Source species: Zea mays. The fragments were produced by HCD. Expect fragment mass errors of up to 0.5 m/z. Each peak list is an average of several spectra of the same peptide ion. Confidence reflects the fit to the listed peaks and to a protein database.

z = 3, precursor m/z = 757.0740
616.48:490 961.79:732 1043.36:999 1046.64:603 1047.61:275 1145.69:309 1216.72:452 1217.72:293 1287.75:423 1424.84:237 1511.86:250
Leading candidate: ALYSPLLSHAAVSDEVVAALDK
Match confidence: fairly confident, 90%
Competing matches: none found
Modifications: none
Chemical formula: C102H165N25O33
Calculated mass: 2268.2002 Da
Cleavages seen: 9 of 21
Protein's organism: Zea mays
Order taken from the database: A1-L2, S4-L7, S13-V16, V17-K22
Peak labels:
1043.36,y20^2
961.79,y19^2
1046.64,y10
616.48,y6
1216.72,y12
1287.75,y13
1145.69,y11
1217.72,y12 iso1
1047.61,y10 iso1
1511.86,y15
1424.84,y14